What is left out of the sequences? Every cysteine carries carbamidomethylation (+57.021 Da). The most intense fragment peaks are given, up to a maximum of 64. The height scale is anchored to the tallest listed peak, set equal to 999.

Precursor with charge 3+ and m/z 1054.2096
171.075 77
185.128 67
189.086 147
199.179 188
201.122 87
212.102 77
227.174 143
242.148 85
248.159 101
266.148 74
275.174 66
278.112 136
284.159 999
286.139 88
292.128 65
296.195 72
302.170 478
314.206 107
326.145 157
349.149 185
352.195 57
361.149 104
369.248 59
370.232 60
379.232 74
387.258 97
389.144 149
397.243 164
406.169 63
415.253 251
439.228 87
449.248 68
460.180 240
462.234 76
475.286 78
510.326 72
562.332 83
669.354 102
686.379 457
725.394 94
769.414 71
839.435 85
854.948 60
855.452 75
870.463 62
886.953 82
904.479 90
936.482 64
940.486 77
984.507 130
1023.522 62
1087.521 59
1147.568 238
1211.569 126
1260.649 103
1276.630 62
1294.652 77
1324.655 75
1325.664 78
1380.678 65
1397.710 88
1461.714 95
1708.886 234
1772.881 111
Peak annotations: {"248.16": "y2 +TK", "475.29": "y4 +NL", "686.38": "y6 +PN", "1211.57": "y10", "1324.66": "y11 +L", "1461.71": "y12 +H", "1772.88": "y15 +PLT", "886.95": "y15^2+", "936.48": "y16^2+ +V", "189.09": "b2 +TS", "302.17": "b3 +L", "415.25": "b4 +L", "669.35": "y6-NH3", "769.41": "y7-CH4SO", "870.46": "y8-CH4SO", "984.51": "y9-CH4SO", "1147.57": "y10-CH4SO", "1260.65": "y11-CH4SO", "1397.71": "y12-CH4SO", "1708.89": "y15-CH4SO", "854.95": "y15-CH4SO^2+", "904.48": "y16-CH4SO^2+", "171.08": "b2-H2O", "284.16": "b3-H2O", "397.24": "b4-H2O", "510.33": "b5-H2O", "387.26": "a4", "185.13": "int(AL)", "199.18": "int(LL-CO)", "201.12": "int(SL)", "212.10": "int(PN)", "227.17": "int(LL)", "242.15": "int(LQ)", "278.11": "int(YN)", "286.14": "int(LGD)", "292.13": "int(GYA)", "296.20": "int(SLL-H2O)", "314.21": "int(SLL)", "326.15": "int(PNN)", "349.15": "int(GGYA)", "352.20": "int(LTH)", "406.17": "int(QGGY)", "439.23": "int(PNNL)", "449.25": "int(PLTH)", "460.18": "int(NTM[+15.9949]P)", "562.33": "int(PLTHL)", "725.39": "int(PLTHLY)", "855.45": "y15-CH4SO^2+ iso1", "1325.66": "y11 iso1"}
Proposed peptide: TSLLLQGGYALGDVPLTHLYNTM[+15.9949]PNNLTK (good)
Formula: C141H226N36O44S; Monoisotopic mass: 3159.6274 Da; Matched intensity: 86%; Bonds covered: 11 of 28; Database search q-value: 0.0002; Precursor neutral mass: 3159.607 Da

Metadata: Organism: Flavobacterium johnsoniae UW101. Sample details: strain: UW101; material: soluble fraction; extract: SDS-PAGE gel bands, trypsin digest. The digestion used trypsin. Recorded on Orbitrap Fusion Lumos.